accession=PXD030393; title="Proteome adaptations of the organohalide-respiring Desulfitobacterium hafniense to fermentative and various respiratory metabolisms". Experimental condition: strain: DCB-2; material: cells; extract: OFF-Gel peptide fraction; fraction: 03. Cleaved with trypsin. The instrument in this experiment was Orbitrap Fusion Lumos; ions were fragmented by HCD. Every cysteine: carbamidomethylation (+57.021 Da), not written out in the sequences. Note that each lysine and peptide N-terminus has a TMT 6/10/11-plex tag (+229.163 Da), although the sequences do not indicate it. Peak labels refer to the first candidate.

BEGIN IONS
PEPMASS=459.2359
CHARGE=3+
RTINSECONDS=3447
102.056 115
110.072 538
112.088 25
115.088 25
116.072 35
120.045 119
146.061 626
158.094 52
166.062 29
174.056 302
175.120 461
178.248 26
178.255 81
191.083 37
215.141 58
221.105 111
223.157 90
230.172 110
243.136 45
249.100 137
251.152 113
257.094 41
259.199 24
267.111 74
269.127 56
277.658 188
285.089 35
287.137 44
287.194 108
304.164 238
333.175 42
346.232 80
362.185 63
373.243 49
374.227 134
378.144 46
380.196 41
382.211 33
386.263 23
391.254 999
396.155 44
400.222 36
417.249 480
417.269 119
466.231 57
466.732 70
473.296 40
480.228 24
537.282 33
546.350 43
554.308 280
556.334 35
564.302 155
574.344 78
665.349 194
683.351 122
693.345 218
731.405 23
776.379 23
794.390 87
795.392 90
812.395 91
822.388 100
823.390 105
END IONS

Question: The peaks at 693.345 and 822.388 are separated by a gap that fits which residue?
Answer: A gap of 129.043 fits glutamate (E), residue mass 129.043.

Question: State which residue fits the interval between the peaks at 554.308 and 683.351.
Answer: The observed gap, 129.043, agrees with the residue mass of glutamate (E), 129.043.

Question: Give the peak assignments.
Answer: 175.120 (y1 +R); 304.164 (y2 +E); 417.249 (y3 +L); 554.308 (y4 +H); 277.658 (y4(2+)); 683.351 (y5 +E); 812.395 (y6 +E); 287.194 (b1 +G); 374.227 (b2 +S); 564.302 (b3 +W[Trp->Kynurenin]); 693.345 (b4 +E); 822.388 (b5 +E); 480.228 (b6(2+) +H); 158.094 (y1-NH3); 287.137 (y2-NH3); 400.222 (y3-NH3); 537.282 (y4-NH3); 333.175 (y5-H2O(2+)); 794.390 (y6-H2O); 259.199 (a1); 346.232 (a2); 665.349 (a4); 215.141 (int LE-CO); 223.157 (int HL-CO); 243.136 (int LE); 249.100 (int EH-H2O); 251.152 (int HL); 267.111 (int EH); 362.185 (int EHL-H2O); 378.144 (int EEH-H2O); 380.196 (int EHL); 396.155 (int EEH); 102.056 (immonium E); 110.072 (immonium H); 112.088 (immonium R-NH3); 230.172 (whole tag); 795.392 (y6-H2O+i); 823.390 (b5+i)

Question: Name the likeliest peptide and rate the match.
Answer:
- GSW[Trp->Kynurenin]EEHLER - good, 90%

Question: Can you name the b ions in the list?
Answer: b1, b2, b3, b4, b5 and b6.

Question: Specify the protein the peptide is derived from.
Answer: Protein serine/threonine phosphatase (Dhaf_3847, B8FS75), residues 209 to 217.

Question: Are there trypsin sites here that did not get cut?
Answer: None present.

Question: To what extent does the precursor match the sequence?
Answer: Calc. m/z 459.2316, error +9.3 ppm.